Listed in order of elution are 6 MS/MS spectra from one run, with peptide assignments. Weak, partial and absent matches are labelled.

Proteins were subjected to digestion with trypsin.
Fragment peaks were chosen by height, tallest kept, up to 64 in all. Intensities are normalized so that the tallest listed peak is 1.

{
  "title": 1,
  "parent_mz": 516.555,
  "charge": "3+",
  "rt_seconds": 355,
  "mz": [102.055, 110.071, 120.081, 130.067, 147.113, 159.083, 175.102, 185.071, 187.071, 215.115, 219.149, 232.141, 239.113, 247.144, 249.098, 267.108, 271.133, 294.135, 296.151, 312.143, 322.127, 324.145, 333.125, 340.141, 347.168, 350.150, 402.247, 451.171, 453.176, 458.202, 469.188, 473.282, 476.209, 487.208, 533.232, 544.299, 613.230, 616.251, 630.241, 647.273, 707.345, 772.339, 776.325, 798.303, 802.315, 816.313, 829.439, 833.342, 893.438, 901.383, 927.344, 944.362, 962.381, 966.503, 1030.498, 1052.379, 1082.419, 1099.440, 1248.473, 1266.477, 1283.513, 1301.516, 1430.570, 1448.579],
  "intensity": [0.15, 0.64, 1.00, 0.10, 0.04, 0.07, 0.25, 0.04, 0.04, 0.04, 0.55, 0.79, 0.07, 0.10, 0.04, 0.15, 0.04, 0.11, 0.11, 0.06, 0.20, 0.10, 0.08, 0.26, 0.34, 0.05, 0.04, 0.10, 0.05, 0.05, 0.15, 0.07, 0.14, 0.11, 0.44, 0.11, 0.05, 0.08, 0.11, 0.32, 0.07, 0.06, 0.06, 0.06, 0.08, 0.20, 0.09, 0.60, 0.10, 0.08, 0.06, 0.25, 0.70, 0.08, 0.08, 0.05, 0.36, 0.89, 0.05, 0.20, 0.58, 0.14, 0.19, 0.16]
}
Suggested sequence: VFW(ox)HEGENGEDGR
How sure: 0.85
Mods: oxidation on W3 | Neutral mass: 1546.643 Da | Order not fixed by the main ion series: G12-R13
What each peak is: y2 = 232.141, y3 = 347.168, y4 = 476.209, y5 = 533.232, y6 = 647.273, y8 = 833.342, y9 = 962.381, y10 = 1099.440, y11 = 1301.516, y12 = 1448.579, b2 = 247.144, b6 = 772.339, b7 = 901.383, y2-17 = 215.115, y4-18 = 458.202, y6-17 = 630.241, y8-17 = 816.313, y9-18 = 944.362, y10-17 = 1082.419, y11-18 = 1283.513, y12-18 = 1430.570, a2 = 219.149, internal EG = 187.071, internal HE-28 = 239.113, internal HE-18 = 249.098, internal HE = 267.108, internal W(ox)H-28 = 312.143, internal W(ox)H = 340.141, internal FW(ox) = 350.150, internal HEGE = 453.176, internal FW(ox)H = 487.208, internal FW(ox)HE = 616.251, imm(E) = 102.055, imm(H) = 110.071, imm(F) = 120.081

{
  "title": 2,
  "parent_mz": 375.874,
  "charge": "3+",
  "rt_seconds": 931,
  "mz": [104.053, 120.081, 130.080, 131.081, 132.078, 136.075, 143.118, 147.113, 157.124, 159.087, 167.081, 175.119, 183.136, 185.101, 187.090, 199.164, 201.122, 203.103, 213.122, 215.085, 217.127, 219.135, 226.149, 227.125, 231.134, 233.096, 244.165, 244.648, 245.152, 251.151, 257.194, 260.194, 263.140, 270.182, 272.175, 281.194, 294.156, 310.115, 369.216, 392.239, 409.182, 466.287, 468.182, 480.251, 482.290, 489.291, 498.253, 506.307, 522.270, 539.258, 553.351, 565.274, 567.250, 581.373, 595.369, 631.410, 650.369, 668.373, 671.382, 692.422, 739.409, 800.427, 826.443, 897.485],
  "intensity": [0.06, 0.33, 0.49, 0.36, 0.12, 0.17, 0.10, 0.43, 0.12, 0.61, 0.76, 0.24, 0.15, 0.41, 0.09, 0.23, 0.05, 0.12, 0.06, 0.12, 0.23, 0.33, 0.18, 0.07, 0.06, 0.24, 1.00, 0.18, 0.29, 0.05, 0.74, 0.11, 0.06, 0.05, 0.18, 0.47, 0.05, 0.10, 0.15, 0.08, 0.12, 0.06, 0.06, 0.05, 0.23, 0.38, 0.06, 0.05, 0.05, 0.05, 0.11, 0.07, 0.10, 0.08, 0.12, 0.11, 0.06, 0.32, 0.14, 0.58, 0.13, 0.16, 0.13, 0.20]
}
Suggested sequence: LWSADGHVLK
How sure: 0.85
Mods: none | Neutral mass: 1124.600 Da | Order not fixed by the main ion series: L1-W2, G6-V8
What each peak is: y1 = 147.113, y2 = 260.194, y5 = 553.351, y6 = 668.373, y7 = 739.409, y8 = 826.443, y6-18 = 650.369, y9-17^2 = 498.253, a2 = 272.175

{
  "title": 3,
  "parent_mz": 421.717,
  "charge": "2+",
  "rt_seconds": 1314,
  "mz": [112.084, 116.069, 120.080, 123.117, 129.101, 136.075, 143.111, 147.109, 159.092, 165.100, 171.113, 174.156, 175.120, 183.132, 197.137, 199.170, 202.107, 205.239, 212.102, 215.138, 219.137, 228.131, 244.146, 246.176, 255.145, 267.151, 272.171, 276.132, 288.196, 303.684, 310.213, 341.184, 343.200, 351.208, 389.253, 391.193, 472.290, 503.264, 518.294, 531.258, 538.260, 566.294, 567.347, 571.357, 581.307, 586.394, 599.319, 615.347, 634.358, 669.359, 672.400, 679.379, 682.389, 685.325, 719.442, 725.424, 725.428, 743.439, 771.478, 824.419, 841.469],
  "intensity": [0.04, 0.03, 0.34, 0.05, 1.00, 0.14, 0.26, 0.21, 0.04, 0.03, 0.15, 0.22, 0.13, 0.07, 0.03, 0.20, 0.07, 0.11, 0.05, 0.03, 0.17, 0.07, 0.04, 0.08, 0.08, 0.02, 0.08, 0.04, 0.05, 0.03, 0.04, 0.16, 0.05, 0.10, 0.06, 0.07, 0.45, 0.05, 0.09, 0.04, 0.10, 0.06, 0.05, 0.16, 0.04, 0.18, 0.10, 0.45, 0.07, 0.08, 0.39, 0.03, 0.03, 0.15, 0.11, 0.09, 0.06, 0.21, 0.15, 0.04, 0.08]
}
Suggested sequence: GVFFSER at M+1
How sure: 0.55
Neutral mass: 841.419 Da (M+1 peak)
What each peak is: y1 = 175.120, y3 = 391.193, y5 = 685.325, b5 = 538.260, a2 = 129.101, imm(F) = 120.080

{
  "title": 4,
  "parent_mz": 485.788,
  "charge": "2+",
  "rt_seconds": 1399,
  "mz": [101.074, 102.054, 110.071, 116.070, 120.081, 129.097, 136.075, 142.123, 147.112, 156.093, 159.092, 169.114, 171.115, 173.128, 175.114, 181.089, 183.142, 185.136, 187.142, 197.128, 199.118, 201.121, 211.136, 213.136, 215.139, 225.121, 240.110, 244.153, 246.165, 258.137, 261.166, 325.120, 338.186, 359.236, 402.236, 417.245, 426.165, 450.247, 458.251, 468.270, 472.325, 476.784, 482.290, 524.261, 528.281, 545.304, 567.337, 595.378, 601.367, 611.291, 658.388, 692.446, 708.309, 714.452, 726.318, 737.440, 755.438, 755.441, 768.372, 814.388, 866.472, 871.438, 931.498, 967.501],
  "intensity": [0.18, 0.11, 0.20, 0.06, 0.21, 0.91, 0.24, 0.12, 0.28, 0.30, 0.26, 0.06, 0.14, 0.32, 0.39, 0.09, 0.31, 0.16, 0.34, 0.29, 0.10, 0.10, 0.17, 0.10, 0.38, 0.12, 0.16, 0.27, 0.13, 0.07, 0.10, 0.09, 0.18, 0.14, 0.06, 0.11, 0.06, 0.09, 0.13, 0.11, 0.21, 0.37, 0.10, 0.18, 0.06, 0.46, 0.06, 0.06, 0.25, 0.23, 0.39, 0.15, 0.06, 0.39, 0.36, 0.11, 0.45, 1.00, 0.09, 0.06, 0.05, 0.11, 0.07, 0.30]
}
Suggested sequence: ITPLQLER at M+1
How sure: 0.90
Mods: none | Neutral mass: 969.561 Da (M+1 peak) | Order not fixed by the main ion series: I1-T2, L6-R8
What each peak is: y3 = 417.245, y4 = 545.304, y5 = 658.388, y6 = 755.441, b2 = 215.139, y4-17 = 528.281, b2-18 = 197.128, a2 = 187.142, imm(E) = 102.054

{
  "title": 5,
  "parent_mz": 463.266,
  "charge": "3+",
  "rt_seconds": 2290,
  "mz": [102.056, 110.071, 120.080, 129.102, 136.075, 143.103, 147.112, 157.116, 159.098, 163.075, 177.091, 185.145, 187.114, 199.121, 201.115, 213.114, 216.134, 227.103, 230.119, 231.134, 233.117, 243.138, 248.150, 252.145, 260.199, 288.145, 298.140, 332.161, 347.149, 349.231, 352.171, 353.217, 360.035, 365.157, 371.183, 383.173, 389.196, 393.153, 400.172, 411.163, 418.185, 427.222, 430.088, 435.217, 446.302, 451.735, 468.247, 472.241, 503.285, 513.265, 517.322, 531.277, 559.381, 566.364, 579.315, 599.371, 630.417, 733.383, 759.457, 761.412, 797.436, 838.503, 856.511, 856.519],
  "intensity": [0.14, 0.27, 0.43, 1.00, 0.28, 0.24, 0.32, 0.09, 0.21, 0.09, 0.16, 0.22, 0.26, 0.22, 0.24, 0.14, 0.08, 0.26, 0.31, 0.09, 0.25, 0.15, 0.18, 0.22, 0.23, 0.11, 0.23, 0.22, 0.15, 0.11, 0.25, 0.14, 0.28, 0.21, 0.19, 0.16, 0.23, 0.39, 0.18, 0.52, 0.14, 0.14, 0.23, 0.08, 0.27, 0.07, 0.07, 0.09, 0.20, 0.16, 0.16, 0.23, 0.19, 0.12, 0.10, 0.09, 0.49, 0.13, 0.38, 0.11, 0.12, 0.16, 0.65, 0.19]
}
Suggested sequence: SKDSIPEALSVLK at M+1
How sure: 0.99
Mods: none | Neutral mass: 1386.776 Da (M+1 peak) | Order not fixed by the main ion series: S1-K2, D3-S4, S10-V11
What each peak is: y1 = 147.112, y2 = 260.199, y4 = 446.302, y5 = 559.381, y6 = 630.417, y7 = 759.457, y8 = 856.511, b2 = 216.134, b4 = 418.185, b5 = 531.277, y1-18 = 129.102, y8-18 = 838.503, b5-18 = 513.265, a5 = 503.285, internal PEA = 298.140, imm(E) = 102.056

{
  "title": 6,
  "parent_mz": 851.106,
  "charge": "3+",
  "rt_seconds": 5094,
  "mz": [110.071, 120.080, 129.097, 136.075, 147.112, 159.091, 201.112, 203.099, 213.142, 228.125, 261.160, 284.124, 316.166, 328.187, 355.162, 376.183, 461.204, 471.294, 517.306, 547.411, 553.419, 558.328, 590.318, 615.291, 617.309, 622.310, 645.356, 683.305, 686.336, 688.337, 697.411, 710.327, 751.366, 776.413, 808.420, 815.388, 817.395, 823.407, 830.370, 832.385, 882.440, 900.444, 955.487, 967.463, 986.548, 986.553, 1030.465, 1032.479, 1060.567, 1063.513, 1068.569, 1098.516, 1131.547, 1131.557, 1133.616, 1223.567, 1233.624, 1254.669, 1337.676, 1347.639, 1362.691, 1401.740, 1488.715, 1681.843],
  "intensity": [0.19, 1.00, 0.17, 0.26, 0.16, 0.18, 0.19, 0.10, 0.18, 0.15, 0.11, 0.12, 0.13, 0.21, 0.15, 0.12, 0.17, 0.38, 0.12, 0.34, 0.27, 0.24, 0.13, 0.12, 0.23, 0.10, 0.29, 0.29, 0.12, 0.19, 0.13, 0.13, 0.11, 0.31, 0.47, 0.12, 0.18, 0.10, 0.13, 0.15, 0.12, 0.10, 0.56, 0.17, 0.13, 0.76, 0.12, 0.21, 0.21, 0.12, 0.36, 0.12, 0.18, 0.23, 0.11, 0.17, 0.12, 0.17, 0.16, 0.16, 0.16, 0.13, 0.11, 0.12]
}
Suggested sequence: IVDIFFPADAVNDFPISVQVSEK at M+1
How sure: 0.80
Neutral mass: 2550.296 Da (M+1 peak)
What each peak is: y1 = 147.112, y5 = 590.318, y7 = 776.413, y9 = 986.553, y10 = 1133.616, y12 = 1362.691, b3 = 328.187, internal PAD = 284.124, internal FPA = 316.166, internal PADA = 355.162, imm(F) = 120.080